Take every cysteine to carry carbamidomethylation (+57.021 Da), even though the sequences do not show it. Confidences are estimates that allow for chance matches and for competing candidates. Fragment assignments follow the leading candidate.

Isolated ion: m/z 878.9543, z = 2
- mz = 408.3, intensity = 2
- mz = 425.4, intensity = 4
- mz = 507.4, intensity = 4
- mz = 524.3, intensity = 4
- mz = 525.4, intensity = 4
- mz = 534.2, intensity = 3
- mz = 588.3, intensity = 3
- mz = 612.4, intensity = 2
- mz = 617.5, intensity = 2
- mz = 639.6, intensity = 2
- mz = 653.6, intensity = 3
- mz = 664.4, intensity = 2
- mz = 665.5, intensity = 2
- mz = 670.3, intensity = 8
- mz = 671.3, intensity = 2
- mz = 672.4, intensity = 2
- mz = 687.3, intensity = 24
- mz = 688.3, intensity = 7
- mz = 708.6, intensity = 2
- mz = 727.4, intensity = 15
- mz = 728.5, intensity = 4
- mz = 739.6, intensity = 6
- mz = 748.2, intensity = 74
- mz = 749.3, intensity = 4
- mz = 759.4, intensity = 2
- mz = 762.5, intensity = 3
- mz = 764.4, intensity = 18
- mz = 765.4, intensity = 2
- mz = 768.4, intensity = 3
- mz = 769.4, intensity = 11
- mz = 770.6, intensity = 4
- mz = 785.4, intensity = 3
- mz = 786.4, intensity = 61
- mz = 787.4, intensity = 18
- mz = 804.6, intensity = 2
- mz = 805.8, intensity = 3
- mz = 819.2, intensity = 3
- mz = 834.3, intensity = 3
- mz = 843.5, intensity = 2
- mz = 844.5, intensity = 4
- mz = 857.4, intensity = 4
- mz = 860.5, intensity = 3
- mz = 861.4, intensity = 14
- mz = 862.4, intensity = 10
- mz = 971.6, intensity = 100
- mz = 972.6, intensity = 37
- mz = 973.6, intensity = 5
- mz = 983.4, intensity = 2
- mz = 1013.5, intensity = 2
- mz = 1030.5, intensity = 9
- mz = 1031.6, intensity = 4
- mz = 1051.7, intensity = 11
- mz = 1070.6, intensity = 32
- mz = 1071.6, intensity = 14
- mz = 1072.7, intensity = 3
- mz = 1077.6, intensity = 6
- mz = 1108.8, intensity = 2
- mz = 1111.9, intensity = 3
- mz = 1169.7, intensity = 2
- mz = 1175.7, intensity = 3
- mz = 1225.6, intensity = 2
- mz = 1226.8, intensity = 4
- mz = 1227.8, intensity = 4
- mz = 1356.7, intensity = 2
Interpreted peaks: 727.4 = y6; 971.6 = y8; 1070.6 = y9; 1169.7 = y10; 1226.8 = y11; 748.2 = y14 2+; 588.3 = b6; 687.3 = b7; 786.4 = b8; 1030.5 = b10; 1356.7 = b13; 612.4 = y5-H2O; 670.3 = b7-NH3; 768.4 = b8-H2O; 769.4 = b8-NH3; 1013.5 = b10-NH3; 671.3 = b7-NH3 isotope; 688.3 = b7 isotope; 728.5 = y6 isotope; 770.6 = b8-NH3 isotope; 787.4 = b8 isotope; 972.6 = y8 isotope; 1031.6 = b10 isotope; 1071.6 = y9 isotope; 1227.8 = y11 isotope
Best hit: FDPGNGVVPFPNDLLR [99%]
Modified residues: none
Molecular formula: C81H121N21O23
Bonds covered: 7 of 15
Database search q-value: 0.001
Termini: one end was not made by the enzyme

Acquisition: Material from Myxococcus xanthus DK 1622 was analysed. Sample conditions: strain: DK1622; material: colony cells from interaction zone; medium: CTT agar (1.5%); pairing: wild type with wild type (non-boundary); genotype: wild type. Protein digestion was performed with trypsin. Instrument = LTQ Orbitrap Velos; fragmentation = CID. Fragments were measured at unit resolution, so match them within 0.5 m/z.